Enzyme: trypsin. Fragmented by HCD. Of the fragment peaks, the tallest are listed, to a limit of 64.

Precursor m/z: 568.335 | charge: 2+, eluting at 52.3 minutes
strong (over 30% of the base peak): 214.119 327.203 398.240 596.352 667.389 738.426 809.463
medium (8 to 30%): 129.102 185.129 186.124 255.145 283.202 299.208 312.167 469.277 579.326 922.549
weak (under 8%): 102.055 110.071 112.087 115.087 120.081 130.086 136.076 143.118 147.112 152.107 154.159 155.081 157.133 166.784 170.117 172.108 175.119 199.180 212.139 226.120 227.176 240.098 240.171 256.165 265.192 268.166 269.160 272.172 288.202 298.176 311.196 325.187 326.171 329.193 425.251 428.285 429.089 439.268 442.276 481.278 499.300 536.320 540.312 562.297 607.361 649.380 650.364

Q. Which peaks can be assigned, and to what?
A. [(175.119, "y1 +R"), (272.172, "y2 +P"), (329.193, "y3 +G"), (442.276, "y4 +L"), (499.300, "y5 +G"), (596.352, "y6 +P"), (667.389, "y7 +A"), (738.426, "y8 +A"), (809.463, "y9 +A"), (922.549, "y10 +L"), (214.119, "b2 +(+43.01)-GL"), (327.203, "b3 +L"), (398.240, "b4 +A"), (469.277, "b5 +A"), (540.312, "b6 +A"), (255.145, "y2-NH3"), (312.167, "y3-NH3"), (425.251, "y4-NH3"), (579.326, "y6-NH3"), (650.364, "y7-NH3"), (186.124, "a2"), (299.208, "a3"), (155.081, "int(PG)"), (157.133, "int(LA-CO)"), (185.129, "int(LA)"), (199.180, "int(LL-CO)"), (226.120, "int(APG)"), (227.176, "int(LL)"), (256.165, "int(LAA)"), (268.166, "int(PGL)"), (325.187, "int(PGLG)"), (112.087, "R-NH3 immonium")]

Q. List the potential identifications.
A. (+43.01)-GLLAAAPGLGPR
Estimated confidence: 99%

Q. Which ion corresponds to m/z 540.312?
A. m/z 540.312 is identified as b6, representing the first 6 residues (GLLAAA), charge 1+.

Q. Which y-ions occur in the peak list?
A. y1, y2, y3, y4, y5, y6, y7, y8, y9 and y10.

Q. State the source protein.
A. Uncharacterized protein CXorf38 (CXorf38, Q8TB03), residues 46 to 57.